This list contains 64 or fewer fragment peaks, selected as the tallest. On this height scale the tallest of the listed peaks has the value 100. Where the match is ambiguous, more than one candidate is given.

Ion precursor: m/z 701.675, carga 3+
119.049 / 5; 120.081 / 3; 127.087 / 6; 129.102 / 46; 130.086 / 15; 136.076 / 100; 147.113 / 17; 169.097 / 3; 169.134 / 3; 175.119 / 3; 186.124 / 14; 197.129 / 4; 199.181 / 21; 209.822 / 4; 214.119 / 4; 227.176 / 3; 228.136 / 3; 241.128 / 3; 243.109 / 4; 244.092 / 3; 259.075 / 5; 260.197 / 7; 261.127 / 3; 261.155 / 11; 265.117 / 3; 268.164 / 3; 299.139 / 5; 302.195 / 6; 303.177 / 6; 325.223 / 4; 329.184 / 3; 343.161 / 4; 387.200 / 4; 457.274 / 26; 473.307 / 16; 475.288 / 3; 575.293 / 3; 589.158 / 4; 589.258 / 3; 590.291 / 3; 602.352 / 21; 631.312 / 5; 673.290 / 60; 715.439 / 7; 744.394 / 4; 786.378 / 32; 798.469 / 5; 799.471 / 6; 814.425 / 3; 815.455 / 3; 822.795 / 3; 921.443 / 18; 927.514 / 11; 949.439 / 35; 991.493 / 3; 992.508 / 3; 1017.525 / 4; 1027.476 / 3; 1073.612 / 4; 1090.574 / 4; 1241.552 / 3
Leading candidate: TREGNDLYYEM(+15.99)IEGGVIK
Confidence in the match: secure
Intensity explained: 67% | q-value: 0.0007 | Organism: Phaeodactylum tricornutum | Residues the ladder does not order: T1-E3, G4-D6, Y9-E10, G14-V16
Fragment assignments: 129.102 y1-H2O | 130.086 y1-NH3 | 136.076 Imm-Y | 147.113 y1 | 214.119 int. GGV | 241.128 b2-NH3 | 244.092 int. EGG | 260.197 y2 | 261.127 int. M(+15.99)I | 343.161 int. NDL | 387.200 b3 | 473.307 y5 | 602.352 y6 | 673.290 b6 | 715.439 y7 | 786.378 b7 | 798.469 y8-CH4SO | 921.443 a8 | 927.514 y9-CH4SO | 949.439 b8 | 1090.574 y10-CH4SO | 1241.552 b10

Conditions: The sample material stems from Phaeodactylum tricornutum. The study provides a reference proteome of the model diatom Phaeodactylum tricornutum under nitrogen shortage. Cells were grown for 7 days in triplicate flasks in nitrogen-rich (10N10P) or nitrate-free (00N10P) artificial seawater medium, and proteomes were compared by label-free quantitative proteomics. Sample conditions: strain: Pt1 CCMP2561; material: cells; time: 7 days. Cleaved with trypsin. The measurements used Q Exactive HF as the mass spectrometer and HCD for fragmentation.